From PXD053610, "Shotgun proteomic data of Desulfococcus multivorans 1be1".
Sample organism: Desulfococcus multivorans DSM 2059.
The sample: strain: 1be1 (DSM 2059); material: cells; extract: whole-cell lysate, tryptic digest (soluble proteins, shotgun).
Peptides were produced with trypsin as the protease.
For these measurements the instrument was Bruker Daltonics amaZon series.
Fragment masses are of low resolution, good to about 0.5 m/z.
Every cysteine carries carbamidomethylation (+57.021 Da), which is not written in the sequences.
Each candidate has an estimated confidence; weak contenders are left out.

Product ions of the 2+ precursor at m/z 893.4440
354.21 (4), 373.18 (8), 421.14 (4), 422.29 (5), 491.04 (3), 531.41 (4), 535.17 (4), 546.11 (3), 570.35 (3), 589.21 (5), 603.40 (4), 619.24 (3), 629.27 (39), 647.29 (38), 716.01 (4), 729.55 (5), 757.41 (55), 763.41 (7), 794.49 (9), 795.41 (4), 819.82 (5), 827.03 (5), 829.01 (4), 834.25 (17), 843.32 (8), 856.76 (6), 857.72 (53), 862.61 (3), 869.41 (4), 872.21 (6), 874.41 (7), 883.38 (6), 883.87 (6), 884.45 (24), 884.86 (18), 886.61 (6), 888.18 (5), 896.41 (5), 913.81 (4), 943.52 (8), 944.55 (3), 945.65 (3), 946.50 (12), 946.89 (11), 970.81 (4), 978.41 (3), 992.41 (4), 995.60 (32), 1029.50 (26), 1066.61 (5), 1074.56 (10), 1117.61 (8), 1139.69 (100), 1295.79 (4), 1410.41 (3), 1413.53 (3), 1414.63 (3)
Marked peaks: 373.18 -> y3+; 589.21 -> y5+; 757.41 -> y7+; 943.52 -> y9+; 1139.69 -> y11+; 570.35 -> y11++; 1295.79 -> y13+; 794.49 -> y15++; 647.29 -> b6+; 1029.50 -> b10+; 629.27 -> b6-H2O+; 619.24 -> a6+; 843.32 -> b8+ or y16++; 884.45 -> precursor-H2O++; 944.55 -> y9+ isotope
Interpretation: TPYEGVPVSVPATDTPR
Assignment confidence: 0.99
Mods: none
Calculated monoisotopic mass: 1784.8945 Da
Precursor error: -11.8 ppm
Explained intensity: 52%
Backbone bonds with an ion: 7 of 16
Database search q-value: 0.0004
Protein: Putative GAF sensor protein (dsmv_0065, S7V8I2)
Protein positions: 189-205
Measured neutral mass: 1784.873 Da
Order taken from the database: T1-P2, Y3-E4, G5-V6, P7-V8, S9-V10, P11-A12, T13-D14, T15-R17